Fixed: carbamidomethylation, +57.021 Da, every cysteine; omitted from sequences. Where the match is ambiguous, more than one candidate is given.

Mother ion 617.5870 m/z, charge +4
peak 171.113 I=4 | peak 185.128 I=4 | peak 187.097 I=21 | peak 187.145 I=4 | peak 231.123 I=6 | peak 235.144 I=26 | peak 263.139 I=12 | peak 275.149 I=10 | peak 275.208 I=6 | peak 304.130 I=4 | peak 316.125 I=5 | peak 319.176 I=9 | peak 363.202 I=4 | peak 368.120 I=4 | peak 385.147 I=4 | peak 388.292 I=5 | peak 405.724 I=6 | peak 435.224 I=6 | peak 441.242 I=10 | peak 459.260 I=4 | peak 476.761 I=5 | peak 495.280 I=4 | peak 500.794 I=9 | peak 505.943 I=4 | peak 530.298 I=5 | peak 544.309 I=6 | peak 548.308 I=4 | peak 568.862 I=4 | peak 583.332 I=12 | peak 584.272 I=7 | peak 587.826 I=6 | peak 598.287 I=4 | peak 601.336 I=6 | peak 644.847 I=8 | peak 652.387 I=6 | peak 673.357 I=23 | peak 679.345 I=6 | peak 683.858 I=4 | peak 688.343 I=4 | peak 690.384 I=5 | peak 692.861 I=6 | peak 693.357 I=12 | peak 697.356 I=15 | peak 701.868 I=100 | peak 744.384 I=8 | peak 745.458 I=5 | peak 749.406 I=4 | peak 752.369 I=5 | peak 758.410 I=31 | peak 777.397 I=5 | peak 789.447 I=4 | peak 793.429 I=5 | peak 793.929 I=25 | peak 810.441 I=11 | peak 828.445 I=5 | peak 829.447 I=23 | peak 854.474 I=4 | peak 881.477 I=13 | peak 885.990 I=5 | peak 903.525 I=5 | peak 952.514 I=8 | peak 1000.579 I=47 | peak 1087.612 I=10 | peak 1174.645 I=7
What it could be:
* YVASYLLAALGGN(+0.98)SSPSAKDIKKI (0.90)
Calculated mass: 2466.3370 Da | Matched intensity: 53% | Measured neutral mass: 2466.319 Da | Residues whose order the peaks leave open: Y1-V2, A3-Y5, N13-I21, K22-I24
Marked peaks:
701.868 → y14++
758.410 → y15++
235.144 → a2
793.929 → y16++
829.447 → y17++
673.357 → y13++
697.356 → b6
881.477 → b8
263.139 → b2
693.357 → y14-NH3++
810.441 → b7
644.847 → y12++
952.514 → b9
584.272 → b5
692.861 → y14-H2O++
679.345 → b6-H2O
885.990 → y18++
388.292 → y3
749.406 → y15-H2O++
505.943 → y15+++

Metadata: Sample origin: Homo sapiens. The sample: strain: A549; material: cells; treatment: TNF-alpha; extract: diGly ubiquitin remnant enrichment, SCX fractionation; method: SILAC labelling; fraction: 5. The fragmentation method was HCD.